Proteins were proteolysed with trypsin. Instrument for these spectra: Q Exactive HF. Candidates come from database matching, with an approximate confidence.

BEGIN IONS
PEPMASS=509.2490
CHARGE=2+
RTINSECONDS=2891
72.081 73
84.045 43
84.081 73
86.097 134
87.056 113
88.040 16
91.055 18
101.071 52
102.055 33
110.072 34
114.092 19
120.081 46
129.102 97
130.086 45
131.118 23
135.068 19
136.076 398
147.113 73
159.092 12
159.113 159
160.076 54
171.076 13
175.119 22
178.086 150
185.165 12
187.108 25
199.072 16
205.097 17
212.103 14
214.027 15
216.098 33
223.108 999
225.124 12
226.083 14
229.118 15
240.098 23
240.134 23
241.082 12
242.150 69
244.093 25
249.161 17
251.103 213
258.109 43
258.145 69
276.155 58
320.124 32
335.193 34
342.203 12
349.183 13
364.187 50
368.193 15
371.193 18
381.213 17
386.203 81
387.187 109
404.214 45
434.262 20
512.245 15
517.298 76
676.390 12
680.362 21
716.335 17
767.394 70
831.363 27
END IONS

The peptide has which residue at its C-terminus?
K (lysine).

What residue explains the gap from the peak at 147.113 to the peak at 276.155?
The interval measures 129.042 and matches glutamate (E), residue mass 129.043.

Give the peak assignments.
E-H2O immonium	84.045
K-NH3 immonium	84.081
L/I immonium	86.097
Q immonium	101.071
E immonium	102.055
y1-H2O	129.102
y1-NH3	130.086
Y immonium	136.076
y1	147.113
a2	223.108
QE-H2O internal	240.098
LQ internal	242.150
b2	251.103
QE internal	258.109
y2-H2O	258.145
y2	276.155
b3-H2O	320.124
SYL internal	364.187
LQE internal	371.193
y3-H2O	386.203
y3-NH3	387.187
y3	404.214
y4	517.298
y5	680.362
y6	767.394

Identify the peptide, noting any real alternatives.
{"SYSYLQEK": 0.99}

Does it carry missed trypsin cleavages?
There are none.

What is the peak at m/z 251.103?
It is b2 at m/z 251.103: the first 2 residues (SY), charge 1+.

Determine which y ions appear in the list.
y1, y2, y3, y4, y5 and y6.